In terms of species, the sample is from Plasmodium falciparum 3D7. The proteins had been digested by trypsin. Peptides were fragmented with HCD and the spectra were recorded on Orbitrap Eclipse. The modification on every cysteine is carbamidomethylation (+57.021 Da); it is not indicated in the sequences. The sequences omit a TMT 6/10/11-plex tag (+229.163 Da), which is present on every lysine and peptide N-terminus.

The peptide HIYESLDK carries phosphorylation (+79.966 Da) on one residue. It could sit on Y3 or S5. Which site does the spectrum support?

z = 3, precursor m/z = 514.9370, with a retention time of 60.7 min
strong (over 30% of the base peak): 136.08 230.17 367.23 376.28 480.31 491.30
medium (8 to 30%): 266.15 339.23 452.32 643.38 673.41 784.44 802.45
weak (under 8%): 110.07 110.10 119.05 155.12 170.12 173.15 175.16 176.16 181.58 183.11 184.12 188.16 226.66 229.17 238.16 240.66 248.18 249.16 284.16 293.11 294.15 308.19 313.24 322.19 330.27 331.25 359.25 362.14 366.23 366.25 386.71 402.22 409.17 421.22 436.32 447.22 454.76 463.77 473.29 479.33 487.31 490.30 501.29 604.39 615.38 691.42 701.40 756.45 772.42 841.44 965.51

A fit to b3(2+) at 322.19, b3 at 643.38 and b4 at 772.42 is obtained with S5 and not with Y3. The modified residue is S5: HIYES(+79.97)LDK.

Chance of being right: 99%
Marked peaks: y1 = 376.28, y2 = 491.30, y3 = 604.39, b1 = 367.23, b1(2+) = 184.12, b2 = 480.31, b2(2+) = 240.66, b3 = 643.38, b3(2+) = 322.19, b4 = 772.42, b4(2+) = 386.71, y1-17 = 359.25, y2-18 = 473.29, y4-98 = 673.41, y5-98 = 802.45, y6-98 = 965.51, b5-98 = 841.44, b5-98(2+) = 421.22, a1 = 339.23, a2 = 452.32, a3 = 615.38, YE internal = 293.11, imm. H = 110.07, imm. Y = 136.08, intact tag = 230.17